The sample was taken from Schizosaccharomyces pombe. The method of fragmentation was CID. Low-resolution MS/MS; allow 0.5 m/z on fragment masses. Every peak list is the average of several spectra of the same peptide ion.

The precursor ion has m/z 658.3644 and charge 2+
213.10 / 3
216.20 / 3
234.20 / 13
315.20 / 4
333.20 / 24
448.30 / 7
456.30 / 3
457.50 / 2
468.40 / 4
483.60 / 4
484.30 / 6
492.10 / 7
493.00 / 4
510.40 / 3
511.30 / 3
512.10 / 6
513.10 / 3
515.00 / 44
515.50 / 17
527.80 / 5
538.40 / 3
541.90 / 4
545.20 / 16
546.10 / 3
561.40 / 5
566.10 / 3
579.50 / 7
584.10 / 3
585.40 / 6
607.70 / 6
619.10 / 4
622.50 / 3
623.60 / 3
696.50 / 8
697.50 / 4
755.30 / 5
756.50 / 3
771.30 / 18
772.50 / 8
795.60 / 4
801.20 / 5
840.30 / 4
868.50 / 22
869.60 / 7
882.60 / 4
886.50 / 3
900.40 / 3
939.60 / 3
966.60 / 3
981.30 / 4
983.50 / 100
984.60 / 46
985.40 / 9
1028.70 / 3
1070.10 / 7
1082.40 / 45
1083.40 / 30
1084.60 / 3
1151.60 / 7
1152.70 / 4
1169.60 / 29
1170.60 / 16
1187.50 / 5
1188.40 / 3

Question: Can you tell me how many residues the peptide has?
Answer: Length: 12 residues.

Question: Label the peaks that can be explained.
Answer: 234.20 = y2 +SK; 333.20 = y3 +V; 448.30 = y4 +D; 561.40 = y5 +L; 771.30 = y7 +PL; 1028.70 = y9 +TR; 515.00 = y9^2; 545.20 = b5; 755.30 = b7 +PL; 868.50 = b8 +L; 983.50 = b9 +D; 1082.40 = b10 +V; 1169.60 = b11 +S; 216.20 = y2-H2O; 315.20 = y3-H2O; 966.60 = b9-NH3; 1151.60 = b11-H2O; 546.10 = b5 13C; 869.60 = b8 13C; 984.60 = b9 13C; 1083.40 = b10 13C; 1170.60 = b11 13C

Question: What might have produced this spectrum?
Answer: {"TGETRPLLDVSK": 0.99}

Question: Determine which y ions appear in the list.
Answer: y2, y3, y4, y5, y7 and y9.

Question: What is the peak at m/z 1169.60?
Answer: The ion observed at m/z 1169.60 is b11. It represents the first 11 residues (TGETRPLLDVS), charge 1+.

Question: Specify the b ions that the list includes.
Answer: b5, b7, b8, b9, b10 and b11.